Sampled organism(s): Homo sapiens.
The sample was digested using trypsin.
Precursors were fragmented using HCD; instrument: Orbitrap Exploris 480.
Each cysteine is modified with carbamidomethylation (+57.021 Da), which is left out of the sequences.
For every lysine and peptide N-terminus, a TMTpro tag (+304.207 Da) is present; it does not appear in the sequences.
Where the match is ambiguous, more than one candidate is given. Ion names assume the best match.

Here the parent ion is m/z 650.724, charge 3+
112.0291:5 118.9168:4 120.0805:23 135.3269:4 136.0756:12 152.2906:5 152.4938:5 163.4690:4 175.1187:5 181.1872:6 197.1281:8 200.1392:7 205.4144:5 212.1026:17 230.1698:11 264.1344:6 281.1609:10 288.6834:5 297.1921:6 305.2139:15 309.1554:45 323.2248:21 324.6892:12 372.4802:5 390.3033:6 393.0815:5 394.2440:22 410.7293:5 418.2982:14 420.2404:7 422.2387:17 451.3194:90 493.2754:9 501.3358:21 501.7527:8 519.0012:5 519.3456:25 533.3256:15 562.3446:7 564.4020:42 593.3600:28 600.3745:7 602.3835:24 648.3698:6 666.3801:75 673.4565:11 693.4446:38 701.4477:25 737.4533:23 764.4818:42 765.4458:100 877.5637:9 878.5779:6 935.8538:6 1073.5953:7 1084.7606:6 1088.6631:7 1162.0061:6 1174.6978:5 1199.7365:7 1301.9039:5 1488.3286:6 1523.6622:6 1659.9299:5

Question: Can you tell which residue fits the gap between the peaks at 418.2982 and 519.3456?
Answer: Subtraction gives 101.0474, which matches the residue mass of threonine (T) (101.0477).

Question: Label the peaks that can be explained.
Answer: [(197.13, "int. VP"), (212.10, "int. PN"), (305.21, "cleaved tag"), (309.16, "int. PPN"), (390.30, "a_1"), (418.30, "b_1"), (422.24, "int. PPNI"), (451.32, "y_1"), (493.28, "int. PPNIA"), (501.34, "b_2-H2O"), (519.35, "b_2"), (564.40, "y_2"), (593.36, "y_8++"), (602.38, "b_3-CH4SO"), (648.37, "b_3-H2O"), (666.38, "b_3"), (693.44, "y_3"), (701.45, "b_4-CH4SO"), (737.45, "a_4"), (764.48, "y_4"), (765.45, "b_4"), (877.56, "y_5"), (1073.60, "b_7"), (1088.66, "y_7")]

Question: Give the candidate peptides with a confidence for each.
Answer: LTM[+15.9949]VPPNIAELK
Estimated confidence: 0.99
Competing matches: none found